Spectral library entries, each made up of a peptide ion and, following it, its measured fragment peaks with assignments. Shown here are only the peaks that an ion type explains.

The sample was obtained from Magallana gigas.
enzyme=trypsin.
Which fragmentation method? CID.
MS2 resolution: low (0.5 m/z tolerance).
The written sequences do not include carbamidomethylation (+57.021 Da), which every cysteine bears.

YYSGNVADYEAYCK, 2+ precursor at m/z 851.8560
1377.48	232 (y12 iso1)
1376.48	382 (y12)
1290.51	61 (y11 iso1)
1289.48	111 (y11)
1233.42	106 (b11)
1232.46	55 (y10)
1162.46	44 (b10)
1119.44	65 (y9 iso1)
1118.39	169 (y9)
1020.32	381 (y8 iso1)
1019.33	1000 (y8)
949.38	104 (y7 iso1)
948.35	286 (y7)
870.30	72 (b8)
842.64	244 (parent-H2O^2)
834.44	141 (y6 iso1)
833.40	224 (y6)
770.51	101 (y13^2)
755.14	69 (b7)
738.28	81 (b7-NH3)
688.68	77 (y12^2)
685.36	44 (b6 iso1)
684.25	168 (b6)
679.96	74 (y12-H2O^2)
670.23	131 (y5)
667.25	252 (b6-NH3)
666.26	87 (b6-H2O)
568.14	140 (b5-NH3)
541.18	156 (y4)
470.19	102 (y3)
327.20	61 (b2)
307.18	67 (y2)
299.19	111 (a2)
Confidence: very high

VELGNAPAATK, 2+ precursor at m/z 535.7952
843.47	384 (y9 iso1)
842.44	1000 (y9)
825.44	89 (y9-NH3)
823.42	98 (b9)
806.39	65 (b9-NH3)
730.37	165 (y8 iso1)
729.39	551 (y8)
672.35	128 (y7)
655.34	130 (y7-NH3)
584.26	65 (b6)
567.23	80 (b6-NH3)
559.34	47 (y6 iso1)
558.34	148 (y6)
513.33	104 (b5)
496.22	87 (b5-NH3)
488.26	61 (y5 iso1)
487.28	300 (y5)
486.54	105 (y10^2)
421.87	414 (y9^2)
342.22	110 (b3)
229.12	440 (b2)
201.11	148 (a2)
Confidence: very high

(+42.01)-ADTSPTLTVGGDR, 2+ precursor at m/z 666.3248
915.48	491 (y9)
910.41	108 (b9-H2O)
829.39	101 (b8)
728.35	116 (b7)
717.53	79 (y7)
710.43	89 (b7-H2O)
657.47	1000 (parent-H2O^2)
604.38	195 (y6)
552.46	155 (y11^2)
458.26	80 (y9^2)
404.26	142 (y4)
399.17	179 (b4-H2O)
Confidence: very high